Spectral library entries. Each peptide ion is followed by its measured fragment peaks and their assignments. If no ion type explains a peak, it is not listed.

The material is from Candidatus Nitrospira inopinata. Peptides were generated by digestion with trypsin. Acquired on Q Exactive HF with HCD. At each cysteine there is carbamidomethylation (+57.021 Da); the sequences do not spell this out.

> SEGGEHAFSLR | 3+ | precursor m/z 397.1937
mz[730.402] = 22 [y6]
mz[593.342] = 100 [y5]
mz[576.312] = 9 [y5-17]
mz[542.764] = 16 [y10-18(2+)]
mz[522.305] = 63 [y4]
mz[487.247] = 62 [y9(2+)]
mz[458.736] = 10 [y8(2+)]
mz[421.220] = 7 [y7-18(2+)]
mz[381.152] = 18 [int(GGEH)]
mz[375.236] = 24 [y3]
mz[365.704] = 65 [y6(2+)]
mz[288.204] = 7 [y2]
mz[217.083] = 28 [b2]
mz[209.104] = 12 [int(HA)]
mz[189.088] = 95 [a2]
mz[175.120] = 74 [y1]
mz[158.093] = 14 [y1-17]
mz[120.081] = 26 [imm. F]
mz[112.088] = 10 [imm. R-17]
mz[110.072] = 94 [imm. H]
mz[102.056] = 35 [imm. E]
mz[86.097] = 79 [imm. L/I]
mz[84.045] = 22 [imm. E-18]
Estimated confidence: 0.99

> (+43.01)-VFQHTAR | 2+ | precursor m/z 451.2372
mz[759.391] = 37 [y6]
mz[742.364] = 5 [y6-17]
mz[612.322] = 55 [y5]
mz[595.296] = 19 [y5-17]
mz[594.312] = 8 [y5-18]
mz[484.264] = 88 [y4]
mz[467.236] = 6 [y4-17]
mz[466.253] = 8 [y4-18]
mz[442.723] = 7 [precursor-17(2+)]
mz[413.195] = 4 [int(FQH)]
mz[380.199] = 49 [y6(2+)]
mz[371.194] = 5 [y6-18(2+)]
mz[347.204] = 36 [y3]
mz[306.664] = 7 [y5(2+)]
mz[298.151] = 25 [y5-17(2+)]
mz[297.660] = 30 [y5-18(2+)]
mz[290.150] = 13 [b2]
mz[276.135] = 20 [int(FQ)]
mz[246.156] = 16 [y2]
mz[242.635] = 30 [y4(2+)]
mz[233.630] = 7 [y4-18(2+)]
mz[175.119] = 40 [y1]
mz[173.093] = 4 [int(TA)]
mz[158.093] = 6 [y1-17]
mz[143.082] = 40 [b1]
mz[120.081] = 100 [imm. F]
mz[115.087] = 82 [a1]
mz[112.087] = 6 [imm. R-17]
mz[110.072] = 27 [imm. H]
mz[101.072] = 24 [imm. Q]
mz[84.045] = 11 [imm. Q-17]
mz[74.061] = 5 [imm. T]
mz[72.082] = 67 [imm. V]
Estimated confidence: 0.90